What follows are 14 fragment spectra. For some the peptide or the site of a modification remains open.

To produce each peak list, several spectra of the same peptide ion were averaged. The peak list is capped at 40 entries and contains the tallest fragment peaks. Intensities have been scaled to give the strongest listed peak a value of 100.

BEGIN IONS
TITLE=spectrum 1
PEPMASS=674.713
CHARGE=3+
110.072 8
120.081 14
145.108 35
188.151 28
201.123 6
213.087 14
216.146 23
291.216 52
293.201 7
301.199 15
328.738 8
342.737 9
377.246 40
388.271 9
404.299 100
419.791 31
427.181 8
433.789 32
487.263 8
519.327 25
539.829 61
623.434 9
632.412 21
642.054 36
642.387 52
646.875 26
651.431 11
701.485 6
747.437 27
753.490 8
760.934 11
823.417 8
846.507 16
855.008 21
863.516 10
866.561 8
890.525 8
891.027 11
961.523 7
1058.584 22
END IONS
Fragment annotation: 145.108 = tag ion, 188.151 = a1, 213.087 = internal PD, 216.146 = b1, 291.216 = y1, 293.201 = b3(2+), 342.737 = b4(2+), 377.246 = b5-H3PO4(2+), 404.299 = y2, 427.181 = internal PDVD, 433.789 = b6-H3PO4(2+), 519.327 = y3, 539.829 = b8-H3PO4(2+), 632.412 = y4, 642.054 = prec-H3PO4(3+), 642.387 = prec-H3PO4(3+) 13C, 646.875 = b10-H3PO4(2+), 747.437 = y5, 753.490 = b5-H3PO4, 760.934 = b12-H3PO4(2+), 846.507 = y6, 855.008 = y13-H3PO4(2+), 961.523 = y7, 1058.584 = y8
Peptide: [+144.1021]-APK[+144.1021]VS[+79.9663]LPDVDLDLK[+144.1021] [99%]
Mods: an iTRAQ 4-plex tag on the N-terminus, an iTRAQ 4-plex tag on K3, phosphorylation on S5 and an iTRAQ 4-plex tag on K14
Bonds covered: 11 of 13
Residues the ladder does not order: P2-K3, S5-L6

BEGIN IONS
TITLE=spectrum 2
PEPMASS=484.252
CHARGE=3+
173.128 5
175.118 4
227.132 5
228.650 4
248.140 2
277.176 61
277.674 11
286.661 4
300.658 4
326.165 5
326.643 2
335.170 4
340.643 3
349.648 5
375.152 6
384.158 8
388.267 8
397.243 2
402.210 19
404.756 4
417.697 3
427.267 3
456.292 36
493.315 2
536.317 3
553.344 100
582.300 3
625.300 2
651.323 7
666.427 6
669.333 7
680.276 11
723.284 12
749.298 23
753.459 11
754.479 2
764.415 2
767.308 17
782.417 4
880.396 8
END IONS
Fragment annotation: 175.118 = y1, 228.650 = y4(2+), 277.176 = y5(2+), 277.674 = y5(2+) 13C, 402.210 = b3-H3PO4, 456.292 = y4, 536.317 = y5-NH3, 553.344 = y5, 666.427 = y6, 680.276 = b5-H2O, 753.459 = y7, 767.308 = b6-H2O, 880.396 = b7-H2O
Peptide: [+144.1021]-TSS[+79.9663]PTSLPPLAR [75%] or [+144.1021]-TS[+79.9663]SPTSLPPLAR [20%]

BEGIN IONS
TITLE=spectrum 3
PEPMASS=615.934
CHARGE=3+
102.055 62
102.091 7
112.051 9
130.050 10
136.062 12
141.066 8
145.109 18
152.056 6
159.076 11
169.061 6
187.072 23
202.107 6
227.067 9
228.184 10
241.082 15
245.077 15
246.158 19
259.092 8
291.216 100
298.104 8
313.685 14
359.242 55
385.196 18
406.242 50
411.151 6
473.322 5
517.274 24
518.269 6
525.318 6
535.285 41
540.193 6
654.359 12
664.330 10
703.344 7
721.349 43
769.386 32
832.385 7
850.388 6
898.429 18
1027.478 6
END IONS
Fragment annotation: 102.055 = imm. E, 145.109 = tag ion, 159.076 = internal EG-CO, 169.061 = internal EG-H2O, 187.072 = internal EG, 227.067 = internal ED-H2O, 241.082 = internal EE-H2O, 245.077 = internal ED, 246.158 = b1, 259.092 = internal EE, 291.216 = y1, 359.242 = b2, 406.242 = y2, 517.274 = y3-H2O, 518.269 = y3-H2O 13C, 525.318 = b4-H3PO4, 535.285 = y3, 654.359 = b5-H3PO4, 664.330 = y4, 703.344 = y5-H2O, 721.349 = y5, 769.386 = b6-H3PO4, 832.385 = y6-H2O, 850.388 = y6, 898.429 = b7-H3PO4, 1027.478 = b8-H3PO4
Peptide: [+144.1021]-TLPS[+79.9663]EDEEGEEDK[+144.1021] [99%]
Mods: an iTRAQ 4-plex tag on the N-terminus, phosphorylation on S4 and an iTRAQ 4-plex tag on K13
Bonds covered: 8 of 12
Residues the ladder does not order: P3-E7

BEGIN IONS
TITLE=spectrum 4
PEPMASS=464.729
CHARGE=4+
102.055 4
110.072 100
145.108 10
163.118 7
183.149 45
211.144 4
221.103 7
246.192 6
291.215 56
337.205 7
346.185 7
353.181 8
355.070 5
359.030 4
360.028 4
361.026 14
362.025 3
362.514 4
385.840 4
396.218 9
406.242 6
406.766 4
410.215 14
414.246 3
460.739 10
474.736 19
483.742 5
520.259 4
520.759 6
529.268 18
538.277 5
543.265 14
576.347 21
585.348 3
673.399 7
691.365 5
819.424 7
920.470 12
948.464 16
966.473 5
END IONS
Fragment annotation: 102.055 = imm. E, 110.072 = imm. H, 145.108 = tag ion, 183.149 = internal PI-CO, 211.144 = internal PI, 291.215 = y1, 337.205 = y5(2+), 346.185 = b5-H3PO4(2+), 406.242 = y2, 410.215 = b6-H3PO4(2+), 474.736 = b7-H3PO4(2+), 543.265 = b8-H3PO4(2+), 576.347 = y4, 673.399 = y5, 691.365 = b5-H3PO4, 819.424 = b6-H3PO4, 948.464 = b7-H3PO4
Peptide: [+144.1021]-TRYGS[+79.9663]QEHPIGDK[+144.1021] [65%] or [+144.1021]-T[+79.9663]RYGSQEHPIGDK[+144.1021] [30%]

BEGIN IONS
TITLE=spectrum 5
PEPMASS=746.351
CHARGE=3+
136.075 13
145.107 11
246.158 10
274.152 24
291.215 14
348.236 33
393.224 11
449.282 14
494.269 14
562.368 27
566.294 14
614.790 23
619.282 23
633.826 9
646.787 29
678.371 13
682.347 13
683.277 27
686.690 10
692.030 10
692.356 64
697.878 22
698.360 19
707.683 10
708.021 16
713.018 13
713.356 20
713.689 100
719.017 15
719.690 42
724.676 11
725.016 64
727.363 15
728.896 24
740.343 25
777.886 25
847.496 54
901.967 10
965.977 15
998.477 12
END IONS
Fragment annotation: 145.107 = tag ion, 246.158 = a1, 274.152 = b1, 291.215 = y1, 348.236 = y2, 393.224 = a2, 449.282 = y3, 562.368 = y4, 619.282 = b4-CH4SO, 646.787 = b10-H3PO4(2+), 678.371 = y12-H3PO4(2+), 683.277 = b4, 713.689 = prec-H3PO4(3+), 725.016 = prec-CH4SO(3+), 727.363 = y12(2+), 728.896 = y13-H3PO4(2+), 740.343 = prec-H2O(3+), 777.886 = y13(2+), 847.496 = y7
Peptide: [+144.1021]-EFM[+15.9949]DTPGERS[+79.9663]PSTLTGK[+144.1021] [98%]
Mods: an iTRAQ 4-plex tag on the N-terminus, oxidation on M3, phosphorylation on S10 and an iTRAQ 4-plex tag on K17
Bonds covered: 8 of 16
Residues the ladder does not order: F2-D4, P6-S10, P11-T13

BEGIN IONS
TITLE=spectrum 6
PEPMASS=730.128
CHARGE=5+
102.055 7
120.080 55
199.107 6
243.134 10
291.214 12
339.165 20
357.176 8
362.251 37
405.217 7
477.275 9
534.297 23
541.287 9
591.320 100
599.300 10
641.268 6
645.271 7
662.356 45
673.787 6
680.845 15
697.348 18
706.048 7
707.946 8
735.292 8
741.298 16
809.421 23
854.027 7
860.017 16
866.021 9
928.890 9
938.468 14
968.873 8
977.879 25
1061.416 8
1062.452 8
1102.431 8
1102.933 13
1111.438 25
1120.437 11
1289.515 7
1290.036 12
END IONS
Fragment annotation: 102.055 = imm. E, 120.080 = imm. F, 199.107 = internal TP, 243.134 = internal LE, 291.214 = y1, 357.176 = internal APST, 362.251 = y2, 405.217 = y7(2+), 477.275 = y3, 534.297 = y4, 591.320 = y5, 599.300 = internal PTGTLE, 662.356 = y6, 809.421 = y7, 866.021 = b21(3+), 928.890 = b14-H3PO4(2+), 938.468 = y8, 968.873 = b14-H2O(2+), 977.879 = b14(2+), 1061.416 = b16-NH3(2+), 1111.438 = b17-H2O(2+), 1120.437 = b17(2+), 1289.515 = b21-H2O(2+), 1290.036 = b21-H2O(2+) 13C
Peptide: [+144.1021]-HRSNSFS[+79.9663]DEREFS[+79.9663]APSTPTGTLEFAGGDAK[+144.1021] [25%] or [+144.1021]-HRSNS[+79.9663]FSDEREFS[+79.9663]APSTPTGTLEFAGGDAK[+144.1021] [20%] or [+144.1021]-HRS[+79.9663]NSFSDEREFS[+79.9663]APSTPTGTLEFAGGDAK[+144.1021] [15%] or [+144.1021]-HRSNS[+79.9663]FS[+79.9663]DEREFSAPSTPTGTLEFAGGDAK[+144.1021] [10%]

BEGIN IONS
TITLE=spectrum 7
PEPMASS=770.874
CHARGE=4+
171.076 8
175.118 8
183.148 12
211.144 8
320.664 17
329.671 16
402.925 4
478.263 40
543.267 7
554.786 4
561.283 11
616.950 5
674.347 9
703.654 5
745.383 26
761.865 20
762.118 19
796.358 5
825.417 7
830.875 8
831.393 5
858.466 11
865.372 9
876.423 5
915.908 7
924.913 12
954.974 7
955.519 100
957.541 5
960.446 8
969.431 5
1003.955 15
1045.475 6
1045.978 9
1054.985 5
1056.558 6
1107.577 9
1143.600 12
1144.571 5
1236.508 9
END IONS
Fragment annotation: 175.118 = y1, 183.148 = internal PI-CO, 211.144 = internal PI, 478.263 = y8(2+), 543.267 = b4-H2O, 561.283 = b4, 674.347 = y5, 745.383 = y6, 796.358 = b13(2+), 830.875 = b14-H2O(2+), 858.466 = y7, 924.913 = b16-H2O(2+), 955.519 = y8, 960.446 = b17-H2O(2+), 969.431 = b17(2+), 1003.955 = b18-H2O(2+), 1054.985 = b19-NH3(2+), 1056.558 = y9, 1143.600 = y10
Peptide: [+144.1021]-M[+15.9949]APTPIPTRS[+79.9663]PSDSSTASTPIAEQIER [50%] or [+144.1021]-M[+15.9949]APTPIPTRSPS[+79.9663]DSSTASTPIAEQIER [10%] or [+144.1021]-M[+15.9949]APTPIPTRSPSDSS[+79.9663]TASTPIAEQIER [5%] or [+144.1021]-M[+15.9949]APTPIPTRSPSDS[+79.9663]STASTPIAEQIER [5%]

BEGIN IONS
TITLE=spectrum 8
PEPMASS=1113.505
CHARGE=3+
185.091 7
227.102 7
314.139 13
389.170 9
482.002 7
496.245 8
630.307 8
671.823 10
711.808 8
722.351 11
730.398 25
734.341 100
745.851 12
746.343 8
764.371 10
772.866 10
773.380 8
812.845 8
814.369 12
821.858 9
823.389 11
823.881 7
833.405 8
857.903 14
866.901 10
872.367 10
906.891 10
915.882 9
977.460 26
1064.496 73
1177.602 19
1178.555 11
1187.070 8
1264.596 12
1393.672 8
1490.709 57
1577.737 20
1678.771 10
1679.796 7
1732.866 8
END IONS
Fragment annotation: 185.091 = internal PS, 227.102 = internal PE, 314.139 = internal PSE, 389.170 = b2, 630.307 = b9-H3PO4(2+), 730.398 = b4-H3PO4, 734.341 = y8, 745.851 = y16(2+), 746.343 = y16(2+) 13C, 821.858 = b12-H2O(2+), 833.405 = y9, 872.367 = b13-H2O(2+), 915.882 = b14-H2O(2+), 977.460 = y11, 1064.496 = y12, 1177.602 = y13, 1264.596 = y14, 1393.672 = y15, 1490.709 = y16, 1577.737 = y17, 1678.771 = y18, 1679.796 = y18 13C
Peptide: [+144.1021]-EDK[+144.1021]S[+79.9663]PSEESTTTTSPESISGSVPSSGSSGR [65%] or [+144.1021]-EDK[+144.1021]SPS[+79.9663]EESTTTTSPESISGSVPSSGSSGR [10%] or [+144.1021]-EDK[+144.1021]SPSEES[+79.9663]TTTTSPESISGSVPSSGSSGR [10%]

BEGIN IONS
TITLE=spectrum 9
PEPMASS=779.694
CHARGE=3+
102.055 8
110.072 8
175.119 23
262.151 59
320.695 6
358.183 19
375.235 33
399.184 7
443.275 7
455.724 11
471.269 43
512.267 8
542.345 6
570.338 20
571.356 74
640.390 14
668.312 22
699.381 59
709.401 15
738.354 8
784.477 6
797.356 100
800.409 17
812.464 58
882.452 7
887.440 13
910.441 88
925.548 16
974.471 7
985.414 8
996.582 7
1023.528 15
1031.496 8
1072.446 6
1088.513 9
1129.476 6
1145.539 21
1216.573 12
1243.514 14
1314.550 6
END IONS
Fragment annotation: 102.055 = imm. E, 175.119 = y1, 262.151 = y2, 320.695 = y6-H3PO4(2+), 358.183 = b3-H3PO4, 375.235 = y3, 471.269 = b4-H3PO4, 570.338 = b5-H3PO4, 571.356 = y5, 668.312 = b5, 699.381 = b6-H3PO4, 738.354 = y6, 797.356 = b6, 800.409 = y7-H3PO4, 812.464 = b7-H3PO4, 882.452 = a7, 887.440 = y8-H3PO4, 910.441 = b7, 925.548 = b8-H3PO4, 974.471 = y9-H3PO4, 985.414 = y8, 996.582 = b9-H3PO4, 1023.528 = b8, 1031.496 = y10-H3PO4, 1072.446 = y9, 1088.513 = y11-H3PO4, 1129.476 = y10, 1145.539 = y12-H3PO4, 1216.573 = y13-H3PO4, 1243.514 = y12, 1314.550 = y13
Peptide: [+144.1021]-SGS[+79.9663]IVELLAGGGSSC[+57.0215]S[+79.9663]PVLSR [65%] or [+144.1021]-S[+79.9663]GSIVELLAGGGSSC[+57.0215]S[+79.9663]PVLSR [35%]

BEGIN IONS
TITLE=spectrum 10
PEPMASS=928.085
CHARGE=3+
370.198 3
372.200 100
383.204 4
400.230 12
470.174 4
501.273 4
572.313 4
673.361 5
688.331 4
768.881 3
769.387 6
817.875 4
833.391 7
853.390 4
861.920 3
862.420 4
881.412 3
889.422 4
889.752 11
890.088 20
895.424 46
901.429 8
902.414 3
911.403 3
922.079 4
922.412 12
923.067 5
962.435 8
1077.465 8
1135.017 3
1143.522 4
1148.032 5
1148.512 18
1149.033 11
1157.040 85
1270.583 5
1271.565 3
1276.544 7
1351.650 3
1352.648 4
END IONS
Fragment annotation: 372.200 = b3-H3PO4, 383.204 = y3-NH3, 400.230 = y3, 470.174 = b3, 501.273 = y4, 572.313 = y5, 673.361 = y6, 688.331 = b12(2+), 768.881 = b14-H3PO4(2+), 769.387 = b14-H3PO4(2+) 13C, 817.875 = b14(2+), 833.391 = y7, 853.390 = b15(2+), 861.920 = b16-H3PO4(2+), 862.420 = b16-H3PO4(2+) 13C, 895.424 = prec-H3PO4(3+), 902.414 = b16-NH3(2+), 922.079 = prec-H2O(3+), 922.412 = prec-NH3(3+), 962.435 = y8, 1077.465 = y9, 1143.522 = b10-NH3, 1148.032 = y21-H2O(2+), 1148.512 = y10, 1157.040 = y21(2+), 1276.544 = y11
Peptide: [+144.1021]-SGT[+79.9663]PPRPGSVTNMQADEC[+57.0215]TATPQR [65%] or [+144.1021]-S[+79.9663]GTPPRPGSVTNMQADEC[+57.0215]TATPQR [20%]

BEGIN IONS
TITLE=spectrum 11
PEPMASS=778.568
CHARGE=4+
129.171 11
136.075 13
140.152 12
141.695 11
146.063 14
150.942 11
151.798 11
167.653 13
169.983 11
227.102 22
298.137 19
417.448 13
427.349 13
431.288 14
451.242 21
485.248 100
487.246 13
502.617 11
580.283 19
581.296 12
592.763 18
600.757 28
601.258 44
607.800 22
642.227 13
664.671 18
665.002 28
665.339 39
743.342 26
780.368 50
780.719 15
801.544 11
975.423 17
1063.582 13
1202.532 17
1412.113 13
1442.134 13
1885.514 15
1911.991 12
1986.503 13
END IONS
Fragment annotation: 136.075 = imm. Y, 298.137 = internal PEA, 451.242 = y2, 485.248 = b4, 580.283 = y3, 581.296 = y3 13C, 600.757 = y8(2+), 743.342 = y4
Peptide: [+144.1021]-GGPEPPASSEM[+15.9949]DDNSLS[+79.9663]PEAC[+57.0215]YEC[+57.0215]K[+144.1021] [25%] or [+144.1021]-GGPEPPAS[+79.9663]SEM[+15.9949]DDNSLSPEAC[+57.0215]YEC[+57.0215]K[+144.1021] [15%] or [+144.1021]-GGPEPPASS[+79.9663]EM[+15.9949]DDNSLSPEAC[+57.0215]YEC[+57.0215]K[+144.1021] [10%] or [+144.1021]-GGPEPPASSEM[+15.9949]DDNS[+79.9663]LSPEAC[+57.0215]YEC[+57.0215]K[+144.1021] [5%]

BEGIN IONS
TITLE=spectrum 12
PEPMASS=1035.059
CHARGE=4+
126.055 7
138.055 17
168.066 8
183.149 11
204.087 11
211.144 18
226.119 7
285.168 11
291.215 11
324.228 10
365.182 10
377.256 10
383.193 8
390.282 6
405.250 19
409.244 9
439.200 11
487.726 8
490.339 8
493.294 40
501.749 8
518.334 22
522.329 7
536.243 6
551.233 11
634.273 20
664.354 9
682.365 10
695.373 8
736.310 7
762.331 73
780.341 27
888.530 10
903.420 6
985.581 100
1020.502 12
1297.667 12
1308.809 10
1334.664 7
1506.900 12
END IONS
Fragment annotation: 183.149 = internal PL-CO, 211.144 = internal PL, 226.119 = internal QP, 285.168 = b2-H3PO4, 291.215 = y1, 324.228 = internal PLL, 383.193 = internal PPST, 390.282 = y2, 405.250 = internal PPPL, 409.244 = internal PTPL, 493.294 = y9(2+), 518.334 = internal PPPLL, 522.329 = internal PTPLL, 551.233 = b4, 634.273 = b5-H2O, 682.365 = b6-H3PO4, 762.331 = b6-H2O, 780.341 = b6, 888.530 = y8, 985.581 = y9, 1297.667 = b11, 1308.809 = y12, 1506.900 = y14
Peptide: [+144.1021]-AS[+79.9663]PATQPPPLLPPSTPGPDATVVGSAPTPLLPPSATAAVK[+144.1021] [90%]
Mods: an iTRAQ 4-plex tag on the N-terminus, phosphorylation on S2 and an iTRAQ 4-plex tag on K40
Bonds covered: 9 of 39
Residues the ladder does not order: A1-A4, T5-Q6, P7-L11, P12-A26, P27-T28, P29-L31, P33-A38

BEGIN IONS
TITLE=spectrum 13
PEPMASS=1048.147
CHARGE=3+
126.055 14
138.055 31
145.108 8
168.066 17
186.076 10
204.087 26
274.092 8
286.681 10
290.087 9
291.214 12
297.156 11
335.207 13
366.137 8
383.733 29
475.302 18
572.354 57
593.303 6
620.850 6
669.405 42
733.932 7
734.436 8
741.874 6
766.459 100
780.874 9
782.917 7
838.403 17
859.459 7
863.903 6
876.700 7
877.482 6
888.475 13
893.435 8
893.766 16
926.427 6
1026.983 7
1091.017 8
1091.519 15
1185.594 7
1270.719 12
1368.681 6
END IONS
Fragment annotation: 145.108 = tag ion, 286.681 = y4(2+), 291.214 = y1, 297.156 = internal PAQ, 335.207 = y5(2+), 383.733 = y6(2+), 475.302 = y3, 572.354 = y4, 593.303 = b9-H3PO4(2+), 669.405 = y5, 766.459 = y6, 877.482 = y7-NH3, 888.475 = b6, 1185.594 = b9-H3PO4
Peptide: [+144.1021]-FPVREDLS[+79.9663]DVTDEDT[+79.9663]GPAQPPPPSK[+144.1021] [50%] or [+144.1021]-FPVREDLS[+79.9663]DVT[+79.9663]DEDTGPAQPPPPSK[+144.1021] [35%]

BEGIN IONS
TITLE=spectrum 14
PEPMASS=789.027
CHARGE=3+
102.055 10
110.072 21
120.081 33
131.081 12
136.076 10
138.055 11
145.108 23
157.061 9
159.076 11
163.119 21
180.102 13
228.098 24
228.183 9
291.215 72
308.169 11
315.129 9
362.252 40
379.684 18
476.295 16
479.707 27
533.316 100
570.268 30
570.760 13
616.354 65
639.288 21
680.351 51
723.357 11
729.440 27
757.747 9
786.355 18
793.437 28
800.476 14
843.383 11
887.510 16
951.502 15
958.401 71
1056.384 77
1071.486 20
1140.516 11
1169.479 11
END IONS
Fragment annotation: 120.081 = imm. F, 131.081 = internal SA-CO, 136.076 = imm. Y, 145.108 = tag ion, 159.076 = internal SA, 291.215 = y1, 308.169 = b1, 362.252 = y2, 476.295 = y3, 533.316 = y4, 570.268 = b3, 616.354 = y5-CH4SO, 639.288 = b4-H3PO4, 680.351 = y5, 729.440 = y6-CH4SO, 786.355 = b5-H3PO4, 793.437 = y6, 800.476 = y7-CH4SO, 843.383 = b6-H3PO4, 887.510 = y8-CH4SO, 951.502 = y8, 958.401 = b7-H3PO4, 1056.384 = b7, 1071.486 = b8-H3PO4
Peptide: [+144.1021]-YFDS[+79.9663]FGDLSSASAIM[+15.9949]GNAK[+144.1021] [99%]
Mods: an iTRAQ 4-plex tag on the N-terminus, phosphorylation on S4, oxidation on M15 and an iTRAQ 4-plex tag on K19
Bonds covered: 10 of 18
Residues the ladder does not order: F2-D3, S4-D7, L8-A11, S12-A13

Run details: The sample under study is from Mus musculus. Fragmentation used: HCD.